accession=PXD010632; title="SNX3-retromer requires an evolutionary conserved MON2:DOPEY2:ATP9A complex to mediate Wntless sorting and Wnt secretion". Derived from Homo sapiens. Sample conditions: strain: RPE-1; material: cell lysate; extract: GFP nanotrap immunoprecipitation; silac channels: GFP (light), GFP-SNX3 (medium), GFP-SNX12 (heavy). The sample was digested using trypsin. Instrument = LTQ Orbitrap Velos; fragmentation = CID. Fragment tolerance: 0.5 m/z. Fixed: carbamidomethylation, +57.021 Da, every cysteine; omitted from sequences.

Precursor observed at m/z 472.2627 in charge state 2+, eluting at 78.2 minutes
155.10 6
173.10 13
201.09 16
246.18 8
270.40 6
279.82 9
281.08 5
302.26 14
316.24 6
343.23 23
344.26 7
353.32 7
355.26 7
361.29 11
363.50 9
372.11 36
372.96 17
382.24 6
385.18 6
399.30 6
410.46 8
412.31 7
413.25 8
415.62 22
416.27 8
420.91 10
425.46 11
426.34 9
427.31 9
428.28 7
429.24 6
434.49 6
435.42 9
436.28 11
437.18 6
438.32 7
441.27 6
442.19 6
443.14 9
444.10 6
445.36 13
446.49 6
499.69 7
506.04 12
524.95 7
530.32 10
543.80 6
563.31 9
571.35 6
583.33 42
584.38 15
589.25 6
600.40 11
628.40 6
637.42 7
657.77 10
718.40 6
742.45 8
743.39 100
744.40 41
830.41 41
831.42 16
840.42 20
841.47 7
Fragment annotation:
  155.10 y1
  302.26 y2
  583.33 y5
  743.39 y6
  372.11 y6^2
  830.41 y7
  415.62 y7^2
  201.09 b2
  571.35 b5
  355.26 y3-H2O
  173.10 a2
  584.38 y5 M+1
  744.40 y6 M+1
  831.42 y7 M+1
Top candidate: LSCLPAFK[Label:13C(6)15N(2)]
Match confidence: 98%
Lower-ranked matches: none
Modifications: a heavy SILAC label on K8
Chemical formula: C37[13C]6H70N8[15N]2O11S
Monoisotopic mass: 942.5088 Da
Mass error: +2.1 ppm
Explained intensity: 47%
Cleavages seen: 6 of 7
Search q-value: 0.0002
Protein match: Cytoplasmic dynein 1 heavy chain 1 (DYNC1H1, Q14204)
Species: Homo sapiens
Order not shown by the fragments: L4-P5